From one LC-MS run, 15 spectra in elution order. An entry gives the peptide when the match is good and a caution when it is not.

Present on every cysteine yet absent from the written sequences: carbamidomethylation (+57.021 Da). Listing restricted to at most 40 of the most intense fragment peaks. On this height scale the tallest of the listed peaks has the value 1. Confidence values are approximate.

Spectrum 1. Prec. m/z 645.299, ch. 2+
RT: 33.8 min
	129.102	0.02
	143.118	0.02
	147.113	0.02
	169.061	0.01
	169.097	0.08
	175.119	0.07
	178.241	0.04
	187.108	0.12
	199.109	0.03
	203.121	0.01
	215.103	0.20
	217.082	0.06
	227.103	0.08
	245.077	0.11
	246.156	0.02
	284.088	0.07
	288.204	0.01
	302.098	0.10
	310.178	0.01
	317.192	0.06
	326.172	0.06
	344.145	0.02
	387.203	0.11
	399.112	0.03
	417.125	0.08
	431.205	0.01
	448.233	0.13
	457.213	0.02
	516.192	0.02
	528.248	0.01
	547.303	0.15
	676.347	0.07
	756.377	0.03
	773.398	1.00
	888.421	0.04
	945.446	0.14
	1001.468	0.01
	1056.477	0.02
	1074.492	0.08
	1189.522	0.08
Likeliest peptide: VDEGDPEVMAAR selected as M+1 (firm, 99%)
Annotated peaks: y1 (175.119) | a2 (187.108) | internal PE-CO (199.109) | b2 (215.103) | internal DE-CO (217.082) | internal PE (227.103) | internal DE (245.077) | y2 (246.156) | internal DEG-H2O (284.088) | internal DEG (302.098) | y3 (317.192) | internal PEV (326.172) | b3 (344.145) | y7++ (387.203) | internal DEGD (417.125) | y4-NH3 (431.205) | y4 (448.233) | internal PEVM (457.213) | b5 (516.192) | internal PEVMA (528.248) | y5 (547.303) | y6 (676.347) | y7-NH3 (756.377) | y7 (773.398) | y8 (888.421) | y9 (945.446) | y10-H2O (1056.477) | y10 (1074.492) | y11 (1189.522)

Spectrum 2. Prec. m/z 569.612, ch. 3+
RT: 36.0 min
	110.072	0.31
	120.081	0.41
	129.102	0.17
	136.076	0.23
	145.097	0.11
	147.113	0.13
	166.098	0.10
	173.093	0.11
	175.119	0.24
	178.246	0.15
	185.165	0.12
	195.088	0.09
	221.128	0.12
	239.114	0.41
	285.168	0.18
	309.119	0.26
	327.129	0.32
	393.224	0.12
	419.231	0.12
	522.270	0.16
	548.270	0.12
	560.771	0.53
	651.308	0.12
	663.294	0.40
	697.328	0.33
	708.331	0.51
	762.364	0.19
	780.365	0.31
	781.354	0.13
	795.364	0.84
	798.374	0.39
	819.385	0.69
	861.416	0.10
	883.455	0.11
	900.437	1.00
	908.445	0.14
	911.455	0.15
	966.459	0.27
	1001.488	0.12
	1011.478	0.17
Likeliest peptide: RQPGEETLSGEEAFR selected as M+1 (firm, 99%)
Annotated peaks: imm F (120.081) | y1 (175.119) | b2 (285.168) | y3 (393.224) | y4 (522.270) | y10-H2O++ (560.771) | y5 (651.308) | b6 (697.328) | y6 (708.331) | b7-H2O (780.365) | b7-NH3 (781.354) | y7 (795.364) | b7 (798.374) | y8 (908.445) | b8 (911.455)

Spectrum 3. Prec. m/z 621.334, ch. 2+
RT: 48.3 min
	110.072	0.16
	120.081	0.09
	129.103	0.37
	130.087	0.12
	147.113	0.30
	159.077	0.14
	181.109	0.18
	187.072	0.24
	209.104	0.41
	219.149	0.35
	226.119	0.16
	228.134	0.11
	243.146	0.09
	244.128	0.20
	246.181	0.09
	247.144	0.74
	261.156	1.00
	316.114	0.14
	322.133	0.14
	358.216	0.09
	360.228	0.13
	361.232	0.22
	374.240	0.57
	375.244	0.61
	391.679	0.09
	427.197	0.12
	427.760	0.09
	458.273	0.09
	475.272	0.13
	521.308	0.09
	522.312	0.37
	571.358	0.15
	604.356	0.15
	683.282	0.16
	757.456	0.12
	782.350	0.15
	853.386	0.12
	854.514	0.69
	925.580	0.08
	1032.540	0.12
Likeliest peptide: GEEAPSVLSVPR selected as M+1 (firm, 99%)
Annotated peaks: a2 (159.077) | b2 (187.072) | b3 (316.114) | y8++ (427.760) | y4 (458.273) | y5 (571.358) | y7 (757.456) | y8 (854.514)

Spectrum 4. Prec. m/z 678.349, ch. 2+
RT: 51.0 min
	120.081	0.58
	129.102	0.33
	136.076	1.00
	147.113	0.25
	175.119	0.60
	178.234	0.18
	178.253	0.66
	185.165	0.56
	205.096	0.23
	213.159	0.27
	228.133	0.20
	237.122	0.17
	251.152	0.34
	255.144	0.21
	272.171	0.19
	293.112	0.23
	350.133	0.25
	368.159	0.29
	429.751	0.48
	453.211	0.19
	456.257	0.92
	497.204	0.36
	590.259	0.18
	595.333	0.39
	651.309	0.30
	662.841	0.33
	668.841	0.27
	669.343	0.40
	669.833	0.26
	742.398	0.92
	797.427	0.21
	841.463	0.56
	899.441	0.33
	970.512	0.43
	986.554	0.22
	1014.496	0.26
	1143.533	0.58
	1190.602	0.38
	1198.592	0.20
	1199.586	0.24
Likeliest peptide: FGYEVFRPSPR selected as M+1 (firm, 99%)
Annotated peaks: imm F (120.081) | imm Y (136.076) | y1 (175.119) | b2 (205.096) | y2-NH3 (255.144) | y2 (272.171) | internal YE (293.112) | internal GYE (350.133) | b3 (368.159) | y7++ (429.751) | y4 (456.257) | b4 (497.204) | y5-NH3 (595.333) | p-H2O++ (668.841) | p-NH3++ (669.343) | y6-NH3 (742.398) | y7-NH3 (841.463) | b7 (899.441) | y8-NH3 (970.512) | y10-NH3 (1190.602)

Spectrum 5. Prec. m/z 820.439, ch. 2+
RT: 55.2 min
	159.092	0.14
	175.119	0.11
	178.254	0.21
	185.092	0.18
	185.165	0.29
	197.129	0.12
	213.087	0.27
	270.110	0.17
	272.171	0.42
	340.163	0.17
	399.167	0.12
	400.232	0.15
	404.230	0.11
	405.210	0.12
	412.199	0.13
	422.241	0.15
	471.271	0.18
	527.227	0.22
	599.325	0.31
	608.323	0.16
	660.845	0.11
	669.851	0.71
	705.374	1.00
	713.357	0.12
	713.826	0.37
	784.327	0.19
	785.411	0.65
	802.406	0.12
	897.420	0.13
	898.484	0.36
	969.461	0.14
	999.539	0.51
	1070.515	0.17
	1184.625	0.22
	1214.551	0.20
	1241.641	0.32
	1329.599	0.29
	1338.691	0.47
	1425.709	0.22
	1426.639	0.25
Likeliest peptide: ITSPGGQTLWQAQPR (good, 90%)
Annotated peaks: imm W (159.092) | y1 (175.119) | internal SP (185.092) | b2-H2O (197.129) | y2 (272.171) | internal PGGQ (340.163) | y3 (400.232) | y4 (471.271) | y5 (599.325) | y12-H2O++ (660.845) | y12++ (669.851) | y13++ (713.357) | y6 (785.411) | y7 (898.484) | y8 (999.539) | y10 (1184.625) | y11 (1241.641) | y12 (1338.691) | y13 (1425.709)

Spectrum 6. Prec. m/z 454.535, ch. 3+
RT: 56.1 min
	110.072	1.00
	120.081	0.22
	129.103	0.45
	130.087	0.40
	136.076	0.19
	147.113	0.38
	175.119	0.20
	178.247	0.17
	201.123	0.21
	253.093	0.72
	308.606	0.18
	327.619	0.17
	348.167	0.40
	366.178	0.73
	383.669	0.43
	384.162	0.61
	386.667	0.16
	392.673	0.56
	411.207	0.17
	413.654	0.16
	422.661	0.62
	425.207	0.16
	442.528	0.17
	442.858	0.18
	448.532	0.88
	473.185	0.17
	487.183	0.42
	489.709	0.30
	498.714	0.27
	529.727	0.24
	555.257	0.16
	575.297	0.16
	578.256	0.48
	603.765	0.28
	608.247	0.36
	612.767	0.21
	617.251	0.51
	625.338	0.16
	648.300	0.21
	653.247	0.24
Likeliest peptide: HDIPDLDELEK with a calcium ion in place of two protons (+37.947 Da) (unlocalised) (good, 90%)
Annotated peaks: imm H (110.072) | y1-H2O (129.103) | y1-NH3 (130.087) | y1 (147.113) | b2 (253.093) | y5-NH3++ (327.619) | b3-H2O (348.167) | b3 (366.178) | y6-H2O++ (383.669) | y6-NH3++ (384.162) | y6++ (392.673) | b7-H2O++ (413.654) | b7++ (422.661) | p-H2O+++ (448.532) | b8++ (487.183) | y8-H2O++ (489.709) | y8++ (498.714) | y9++ (555.257) | b5 (578.256) | y10-H2O++ (603.765) | b10++ (608.247) | y10++ (612.767) | y5-H2O (653.247)

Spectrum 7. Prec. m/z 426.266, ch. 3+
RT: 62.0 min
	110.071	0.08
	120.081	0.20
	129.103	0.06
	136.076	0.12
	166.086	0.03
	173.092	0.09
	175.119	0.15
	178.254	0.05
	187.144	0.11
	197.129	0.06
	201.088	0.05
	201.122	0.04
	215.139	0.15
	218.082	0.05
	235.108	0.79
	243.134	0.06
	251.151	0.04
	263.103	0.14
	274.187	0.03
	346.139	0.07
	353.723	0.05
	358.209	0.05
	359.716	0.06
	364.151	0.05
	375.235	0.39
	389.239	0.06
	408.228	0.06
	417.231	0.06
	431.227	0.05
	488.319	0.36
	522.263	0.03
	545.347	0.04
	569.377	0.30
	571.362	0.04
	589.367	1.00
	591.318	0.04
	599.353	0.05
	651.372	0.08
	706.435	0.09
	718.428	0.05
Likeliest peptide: LETLLHPLLAR selected as M+1 (tentative, 60%)
Annotated peaks: imm H (110.071) | y1 (175.119) | a2 (215.139) | b2 (243.134) | y6++ (353.723) | y5 (569.377) | y6 (706.435)

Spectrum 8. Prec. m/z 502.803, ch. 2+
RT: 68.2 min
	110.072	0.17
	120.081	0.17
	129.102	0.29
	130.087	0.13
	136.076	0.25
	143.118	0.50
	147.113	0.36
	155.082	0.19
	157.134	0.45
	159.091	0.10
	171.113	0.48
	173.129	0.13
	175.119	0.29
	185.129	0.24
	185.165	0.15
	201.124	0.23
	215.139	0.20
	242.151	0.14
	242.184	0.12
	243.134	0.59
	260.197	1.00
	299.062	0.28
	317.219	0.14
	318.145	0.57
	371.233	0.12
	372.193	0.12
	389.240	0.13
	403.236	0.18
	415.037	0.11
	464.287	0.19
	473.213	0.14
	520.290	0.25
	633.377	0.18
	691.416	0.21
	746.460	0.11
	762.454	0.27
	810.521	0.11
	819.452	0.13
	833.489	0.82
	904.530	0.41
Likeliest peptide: VAAANLFGLK selected as M+1 (tentative, 50%); VAAANIFGLK selected as M+1 (tentative, 50%)
These differ only by I and L, which have the same mass.
Annotated peaks (best match): imm F (120.081) | y1-H2O (129.102) | y1-NH3 (130.087) | a2 (143.118) | y1 (147.113) | b2 (171.113) | b3 (242.151) | y2 (260.197) | y3 (317.219) | y4 (464.287) | y6 (691.416) | y7 (762.454) | y8 (833.489) | y9 (904.530)

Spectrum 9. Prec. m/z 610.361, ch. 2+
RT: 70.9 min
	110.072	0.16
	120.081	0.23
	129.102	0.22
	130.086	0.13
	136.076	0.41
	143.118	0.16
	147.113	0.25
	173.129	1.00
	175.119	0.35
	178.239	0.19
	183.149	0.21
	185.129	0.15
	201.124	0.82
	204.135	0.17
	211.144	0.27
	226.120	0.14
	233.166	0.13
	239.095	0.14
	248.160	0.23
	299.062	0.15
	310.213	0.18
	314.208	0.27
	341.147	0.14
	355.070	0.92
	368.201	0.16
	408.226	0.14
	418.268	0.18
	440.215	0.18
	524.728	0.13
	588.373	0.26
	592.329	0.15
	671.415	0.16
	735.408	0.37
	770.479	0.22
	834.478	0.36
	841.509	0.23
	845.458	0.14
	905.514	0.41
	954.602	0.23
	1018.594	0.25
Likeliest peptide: SILAVM[+15.9949]GLGITK selected as M+1 (firm, 99%)
Annotated peaks: y1-H2O (129.102) | y1-NH3 (130.086) | y1 (147.113) | a2 (173.129) | internal LA (185.129) | b2 (201.124) | y2 (248.160) | b3 (314.208) | y4 (418.268) | y6 (588.373) | y7 (735.408) | y8-CH4SO (770.479) | y8 (834.478) | y9 (905.514) | y10-CH4SO (954.602) | y10 (1018.594)

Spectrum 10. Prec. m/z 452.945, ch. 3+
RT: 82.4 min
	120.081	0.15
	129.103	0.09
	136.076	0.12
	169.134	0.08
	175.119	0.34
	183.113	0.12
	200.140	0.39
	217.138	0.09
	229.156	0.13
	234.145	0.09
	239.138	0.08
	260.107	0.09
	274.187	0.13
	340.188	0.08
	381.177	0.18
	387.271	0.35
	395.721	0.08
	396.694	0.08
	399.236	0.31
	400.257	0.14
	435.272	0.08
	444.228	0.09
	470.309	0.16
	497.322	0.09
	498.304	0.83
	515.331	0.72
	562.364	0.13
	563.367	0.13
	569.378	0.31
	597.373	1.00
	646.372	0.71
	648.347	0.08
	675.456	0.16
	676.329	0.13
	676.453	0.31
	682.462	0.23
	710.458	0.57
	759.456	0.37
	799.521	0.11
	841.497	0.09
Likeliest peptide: RLEVVLMQLVR selected as M+1 (firm, 99%)
Annotated peaks: y1 (175.119) | internal MQ (260.107) | y2 (274.187) | y3 (387.271) | b3 (399.236) | a4 (470.309) | y4-H2O (497.322) | b4 (498.304) | y4 (515.331) | a5 (569.378) | b5 (597.373) | y5 (646.372) | a6 (682.462) | b6 (710.458) | y6 (759.456) | b7 (841.497)

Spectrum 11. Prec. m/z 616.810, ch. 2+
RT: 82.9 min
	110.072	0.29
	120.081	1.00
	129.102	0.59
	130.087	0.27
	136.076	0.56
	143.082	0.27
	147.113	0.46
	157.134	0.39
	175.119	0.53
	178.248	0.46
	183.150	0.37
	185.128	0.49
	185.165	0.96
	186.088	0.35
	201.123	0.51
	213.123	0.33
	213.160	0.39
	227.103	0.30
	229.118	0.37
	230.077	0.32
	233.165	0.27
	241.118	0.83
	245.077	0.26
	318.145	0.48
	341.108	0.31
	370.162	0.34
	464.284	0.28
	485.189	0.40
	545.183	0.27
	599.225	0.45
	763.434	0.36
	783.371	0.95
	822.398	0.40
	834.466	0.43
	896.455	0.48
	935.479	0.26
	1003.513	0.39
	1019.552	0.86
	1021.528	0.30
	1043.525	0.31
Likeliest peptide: STFITQFMEK selected as M+1 (good, 90%)
Annotated peaks: imm F (120.081) | y1-H2O (129.102) | y1-NH3 (130.087) | y1 (147.113) | b3-H2O (318.145) | y6 (783.371) | y7 (896.455) | y8 (1043.525)

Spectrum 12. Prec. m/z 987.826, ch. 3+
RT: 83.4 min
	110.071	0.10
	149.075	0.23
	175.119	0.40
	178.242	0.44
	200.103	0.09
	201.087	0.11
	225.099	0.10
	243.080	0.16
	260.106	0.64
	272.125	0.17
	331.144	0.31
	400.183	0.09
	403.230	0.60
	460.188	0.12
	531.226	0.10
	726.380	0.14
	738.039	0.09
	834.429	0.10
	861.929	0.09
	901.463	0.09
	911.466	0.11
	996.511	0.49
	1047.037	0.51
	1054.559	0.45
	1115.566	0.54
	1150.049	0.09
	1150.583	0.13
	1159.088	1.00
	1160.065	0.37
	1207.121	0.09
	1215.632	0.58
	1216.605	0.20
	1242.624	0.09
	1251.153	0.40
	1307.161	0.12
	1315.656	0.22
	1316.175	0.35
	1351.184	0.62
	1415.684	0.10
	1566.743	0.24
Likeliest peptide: MQAEALSHTGLVRPGNEDYFILDVER selected as M+1 (firm, 99%)
Annotated peaks: imm H (110.071) | y1 (175.119) | internal QA (200.103) | internal AE (201.087) | internal SH (225.099) | b2-NH3 (243.080) | b2 (260.106) | internal AEA (272.125) | b3 (331.144) | internal QAEA (400.183) | y3 (403.230) | b4 (460.188) | b5 (531.226) | y14++ (861.929) | y15++ (911.466) | y17++ (996.511) | y18++ (1047.037) | y8 (1054.559) | y19++ (1115.566) | y20-NH3++ (1150.583) | y20++ (1159.088) | y21-NH3++ (1207.121) | y21++ (1215.632) | y22-NH3++ (1242.624) | y22++ (1251.153) | y23-NH3++ (1307.161) | y23++ (1315.656) | y24++ (1351.184) | y13 (1566.743)

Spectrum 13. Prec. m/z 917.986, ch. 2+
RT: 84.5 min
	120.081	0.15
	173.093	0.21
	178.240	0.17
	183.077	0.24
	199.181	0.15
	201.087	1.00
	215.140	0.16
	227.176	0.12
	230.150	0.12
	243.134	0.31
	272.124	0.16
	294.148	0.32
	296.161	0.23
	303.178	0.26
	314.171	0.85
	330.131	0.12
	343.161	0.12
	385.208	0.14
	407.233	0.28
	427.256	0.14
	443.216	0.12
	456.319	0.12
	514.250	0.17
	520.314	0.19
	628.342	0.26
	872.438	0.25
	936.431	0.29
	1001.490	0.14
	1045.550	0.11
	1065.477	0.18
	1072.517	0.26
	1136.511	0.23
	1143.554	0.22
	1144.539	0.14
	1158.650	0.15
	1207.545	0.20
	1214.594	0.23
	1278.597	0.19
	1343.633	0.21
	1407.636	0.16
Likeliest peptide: no reliable match

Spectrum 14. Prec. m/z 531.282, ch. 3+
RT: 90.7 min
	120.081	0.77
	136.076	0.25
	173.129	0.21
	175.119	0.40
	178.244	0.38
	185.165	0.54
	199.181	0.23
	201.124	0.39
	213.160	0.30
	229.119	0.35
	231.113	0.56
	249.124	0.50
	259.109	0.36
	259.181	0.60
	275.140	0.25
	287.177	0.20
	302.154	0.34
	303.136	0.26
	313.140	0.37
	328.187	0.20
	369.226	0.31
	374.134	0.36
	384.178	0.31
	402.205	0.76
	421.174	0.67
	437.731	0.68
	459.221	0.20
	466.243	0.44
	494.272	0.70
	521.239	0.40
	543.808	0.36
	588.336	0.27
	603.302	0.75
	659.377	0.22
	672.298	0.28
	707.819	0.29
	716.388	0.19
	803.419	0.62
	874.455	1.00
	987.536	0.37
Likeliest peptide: EFDLVIASIHSGFR selected as M+1 (firm, 99%)
Annotated peaks: imm F (120.081) | internal SI-CO (173.129) | y1 (175.119) | internal LV-CO (185.165) | internal SI (201.124) | internal LV (213.160) | internal DL (229.119) | a2 (249.124) | b2-H2O (259.109) | y5++ (302.154) | internal DLV (328.187) | b3-H2O (374.134) | y8++ (437.731) | y4 (466.243) | y9++ (494.272) | y10++ (543.808) | y5 (603.302) | y6 (716.388) | y7 (803.419) | y8 (874.455) | y9 (987.536)

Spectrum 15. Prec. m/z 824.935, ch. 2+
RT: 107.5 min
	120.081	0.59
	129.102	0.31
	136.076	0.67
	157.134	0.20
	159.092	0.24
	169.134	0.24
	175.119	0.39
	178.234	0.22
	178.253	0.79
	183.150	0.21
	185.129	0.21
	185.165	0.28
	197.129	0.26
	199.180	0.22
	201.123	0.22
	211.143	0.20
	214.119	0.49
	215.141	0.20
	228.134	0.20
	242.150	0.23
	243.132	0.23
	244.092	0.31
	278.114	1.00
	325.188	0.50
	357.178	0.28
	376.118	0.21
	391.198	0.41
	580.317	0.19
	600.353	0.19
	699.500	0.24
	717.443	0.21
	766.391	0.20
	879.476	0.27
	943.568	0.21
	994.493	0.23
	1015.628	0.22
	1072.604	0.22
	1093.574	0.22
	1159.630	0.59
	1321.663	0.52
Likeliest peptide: VNLPMVDLWEYIR selected as M+1 (firm, 99%)
Annotated peaks: imm Y (136.076) | imm W (159.092) | y1 (175.119) | b2 (214.119) | internal NLP (325.188) | y4 (580.317) | y5 (766.391) | y6 (879.476) | y7 (994.493) | y8 (1093.574) | y10 (1321.663)

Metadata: The sample analysed here came from Moorella thermoacetica ATCC 39073. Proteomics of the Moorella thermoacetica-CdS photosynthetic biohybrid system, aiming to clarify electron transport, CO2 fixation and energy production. Sample details: strain: ATCC 39073. Enzyme used for proteolysis: trypsin. Measured on Orbitrap Fusion Lumos (HCD).